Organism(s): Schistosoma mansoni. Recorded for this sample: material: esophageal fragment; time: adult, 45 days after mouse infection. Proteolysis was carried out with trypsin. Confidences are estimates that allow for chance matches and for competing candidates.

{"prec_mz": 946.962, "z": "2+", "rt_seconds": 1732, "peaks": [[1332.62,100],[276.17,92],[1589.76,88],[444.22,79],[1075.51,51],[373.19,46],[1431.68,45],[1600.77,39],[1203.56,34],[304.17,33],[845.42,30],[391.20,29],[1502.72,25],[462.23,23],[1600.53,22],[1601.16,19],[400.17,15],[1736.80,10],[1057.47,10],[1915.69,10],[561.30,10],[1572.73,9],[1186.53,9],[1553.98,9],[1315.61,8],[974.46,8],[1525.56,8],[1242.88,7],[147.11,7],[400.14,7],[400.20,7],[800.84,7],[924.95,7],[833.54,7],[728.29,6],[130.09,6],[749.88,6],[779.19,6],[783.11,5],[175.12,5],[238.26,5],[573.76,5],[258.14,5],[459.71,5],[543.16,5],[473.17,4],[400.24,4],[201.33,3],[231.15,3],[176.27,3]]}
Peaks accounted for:
* 1332.62 = y(12)
* 276.17 = a(2)
* 1589.76 = y(15)
* 444.22 = b(4)-H2O
* 1075.51 = y(10)
* 373.19 = b(3)-H2O
* 1431.68 = y(13)
* 1203.56 = y(11)
* 304.17 = b(2)
* 845.42 = y(8)
* 391.20 = b(3)
* 1502.72 = y(14)
* 462.23 = b(4)
* 561.30 = b(5)
* 1572.73 = y(15)-NH3
* 1186.53 = y(11)-NH3
* 974.46 = y(9)
* 147.11 = y(1)
* 130.09 = y(1)-NH3
* 258.14 = y(2)-H2O
Best candidate: [Carbamidomethyl]-VFSAVEQTEGNRGNAEK [fair, 70%]
Measured neutral mass: 1891.909 Da